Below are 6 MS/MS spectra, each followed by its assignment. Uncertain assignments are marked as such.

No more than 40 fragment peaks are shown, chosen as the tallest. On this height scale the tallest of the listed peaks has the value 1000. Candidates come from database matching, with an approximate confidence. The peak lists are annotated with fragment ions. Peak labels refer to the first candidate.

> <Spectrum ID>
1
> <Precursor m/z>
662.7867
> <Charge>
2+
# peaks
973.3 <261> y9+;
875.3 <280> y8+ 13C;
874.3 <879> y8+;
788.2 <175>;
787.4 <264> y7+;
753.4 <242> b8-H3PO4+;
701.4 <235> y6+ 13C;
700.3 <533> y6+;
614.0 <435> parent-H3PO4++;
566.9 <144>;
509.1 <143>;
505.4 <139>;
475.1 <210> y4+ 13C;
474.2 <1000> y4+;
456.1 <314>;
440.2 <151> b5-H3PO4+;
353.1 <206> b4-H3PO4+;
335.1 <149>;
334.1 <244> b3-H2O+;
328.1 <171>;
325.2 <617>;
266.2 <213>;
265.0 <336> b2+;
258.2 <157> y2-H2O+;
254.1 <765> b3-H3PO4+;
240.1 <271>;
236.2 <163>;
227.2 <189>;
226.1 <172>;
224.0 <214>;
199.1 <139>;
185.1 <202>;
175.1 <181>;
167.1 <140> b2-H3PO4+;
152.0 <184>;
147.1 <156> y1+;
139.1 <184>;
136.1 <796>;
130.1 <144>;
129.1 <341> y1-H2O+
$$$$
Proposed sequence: S(+79.97)PSVSSPEPTEK
Reliability: very likely
Modifications: phosphorylation on S1
Precursor mass error: -0.5 ppm
Backbone bonds with an ion: 7 of 11
Stretches of unproven order: S1-P2, P7-E8, P9-E11

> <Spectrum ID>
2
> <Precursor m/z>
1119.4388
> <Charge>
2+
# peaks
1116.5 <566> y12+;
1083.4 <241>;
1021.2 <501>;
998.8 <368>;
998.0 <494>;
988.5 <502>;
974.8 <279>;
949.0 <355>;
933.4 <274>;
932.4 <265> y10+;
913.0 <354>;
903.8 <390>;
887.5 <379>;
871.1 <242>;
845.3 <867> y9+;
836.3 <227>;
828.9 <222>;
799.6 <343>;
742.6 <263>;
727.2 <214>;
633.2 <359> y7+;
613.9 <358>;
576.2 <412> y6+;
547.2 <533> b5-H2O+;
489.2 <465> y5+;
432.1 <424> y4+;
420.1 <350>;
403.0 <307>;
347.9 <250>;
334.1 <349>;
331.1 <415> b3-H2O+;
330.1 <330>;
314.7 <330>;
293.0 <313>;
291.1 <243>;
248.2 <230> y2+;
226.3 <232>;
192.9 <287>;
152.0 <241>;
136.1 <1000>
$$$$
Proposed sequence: FNSESESSSS(+79.97)PSSPDGSGPSTK
Reliability: long shot
Could also be: FNS(+79.97)ESESSSSPSSPDGSGPSTK [long shot]; FNSES(+79.97)ESSSSPSSPDGSGPSTK [long shot]; FNSESES(+79.97)SSSPSSPDGSGPSTK [long shot]
The site of the modification is ambiguous.

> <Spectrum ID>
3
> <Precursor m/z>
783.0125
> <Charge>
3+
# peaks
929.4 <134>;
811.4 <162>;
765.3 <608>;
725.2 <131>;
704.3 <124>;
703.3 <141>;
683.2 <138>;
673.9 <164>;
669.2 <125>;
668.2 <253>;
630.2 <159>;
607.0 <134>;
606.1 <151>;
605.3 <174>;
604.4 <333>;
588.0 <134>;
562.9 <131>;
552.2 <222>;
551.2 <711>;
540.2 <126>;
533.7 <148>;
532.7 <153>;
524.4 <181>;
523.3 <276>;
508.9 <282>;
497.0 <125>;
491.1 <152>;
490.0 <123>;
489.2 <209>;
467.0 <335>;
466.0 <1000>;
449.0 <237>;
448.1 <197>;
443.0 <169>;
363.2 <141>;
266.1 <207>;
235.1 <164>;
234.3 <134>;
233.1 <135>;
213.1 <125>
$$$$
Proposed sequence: not identified

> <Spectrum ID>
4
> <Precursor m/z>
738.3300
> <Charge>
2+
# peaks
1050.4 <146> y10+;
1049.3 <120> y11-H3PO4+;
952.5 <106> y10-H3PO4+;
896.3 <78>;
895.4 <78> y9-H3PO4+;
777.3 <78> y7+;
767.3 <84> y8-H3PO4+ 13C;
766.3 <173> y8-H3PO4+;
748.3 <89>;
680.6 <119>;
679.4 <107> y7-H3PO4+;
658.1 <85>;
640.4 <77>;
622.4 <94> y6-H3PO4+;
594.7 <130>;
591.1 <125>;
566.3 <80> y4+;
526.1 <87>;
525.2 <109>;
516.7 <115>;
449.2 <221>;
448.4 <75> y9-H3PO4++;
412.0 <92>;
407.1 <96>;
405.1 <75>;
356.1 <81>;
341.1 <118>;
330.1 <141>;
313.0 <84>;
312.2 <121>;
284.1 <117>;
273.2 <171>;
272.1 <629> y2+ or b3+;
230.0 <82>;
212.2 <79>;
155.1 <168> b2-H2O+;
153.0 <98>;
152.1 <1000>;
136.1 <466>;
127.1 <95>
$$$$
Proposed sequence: GDVGPGESGGPLT(+79.97)PR
Reliability: likely
Could also be: GDVGPGES(+79.97)GGPLTPR [long shot]
The site of the modification is ambiguous.

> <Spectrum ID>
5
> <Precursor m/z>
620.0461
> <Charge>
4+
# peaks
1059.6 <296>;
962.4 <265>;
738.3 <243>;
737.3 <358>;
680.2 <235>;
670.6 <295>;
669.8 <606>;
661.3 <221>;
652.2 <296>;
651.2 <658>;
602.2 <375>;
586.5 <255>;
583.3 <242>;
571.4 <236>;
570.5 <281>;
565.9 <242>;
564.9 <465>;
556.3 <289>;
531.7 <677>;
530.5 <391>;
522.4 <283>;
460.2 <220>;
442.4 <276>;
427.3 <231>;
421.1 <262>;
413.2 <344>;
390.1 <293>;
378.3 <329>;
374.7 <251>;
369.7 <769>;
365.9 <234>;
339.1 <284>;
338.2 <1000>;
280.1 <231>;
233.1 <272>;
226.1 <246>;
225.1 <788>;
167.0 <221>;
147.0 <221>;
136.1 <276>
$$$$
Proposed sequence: no reliable match

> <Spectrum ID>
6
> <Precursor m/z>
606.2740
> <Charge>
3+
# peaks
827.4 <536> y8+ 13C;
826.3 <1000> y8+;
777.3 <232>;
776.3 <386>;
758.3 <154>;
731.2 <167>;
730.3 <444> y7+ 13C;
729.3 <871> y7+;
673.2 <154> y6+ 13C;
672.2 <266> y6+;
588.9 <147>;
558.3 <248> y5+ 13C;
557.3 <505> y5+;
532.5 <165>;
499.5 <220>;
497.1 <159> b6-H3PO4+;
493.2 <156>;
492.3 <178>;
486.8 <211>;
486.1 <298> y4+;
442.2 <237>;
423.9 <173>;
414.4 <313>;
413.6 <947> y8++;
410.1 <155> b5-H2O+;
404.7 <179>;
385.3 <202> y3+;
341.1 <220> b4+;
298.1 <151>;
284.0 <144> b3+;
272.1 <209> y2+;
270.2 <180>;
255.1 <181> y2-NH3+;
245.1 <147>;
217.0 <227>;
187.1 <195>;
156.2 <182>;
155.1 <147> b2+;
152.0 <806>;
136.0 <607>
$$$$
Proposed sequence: GPEGSS(+79.97)PEAVPGDATIPR
Reliability: very likely
Could also be: GPEGS(+79.97)SPEAVPGDATIPR [long shot]
The site of the modification is ambiguous.
Modifications: phosphorylation on S6
Precursor mass error: -2.1 ppm
Backbone bonds with an ion: 10 of 17
Stretches of unproven order: G1-P2, S5-V10, P17-R18

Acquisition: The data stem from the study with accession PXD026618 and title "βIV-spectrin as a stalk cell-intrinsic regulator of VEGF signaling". Organism(s): Mus musculus. The study asks how the cytoskeletal protein betaIV-spectrin regulates sprouting angiogenesis and VEGF receptor 2 signaling. Proteomes and phosphoproteomes of control and betaIV-spectrin knockdown (shRNA) mouse embryonic endothelial cells were compared by label-free LC-MS/MS. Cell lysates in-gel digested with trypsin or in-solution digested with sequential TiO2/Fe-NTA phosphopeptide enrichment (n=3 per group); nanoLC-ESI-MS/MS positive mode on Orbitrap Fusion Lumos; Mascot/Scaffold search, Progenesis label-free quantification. The data come from Orbitrap Fusion Lumos. Fragments were measured at unit resolution, so match them within 0.5 m/z.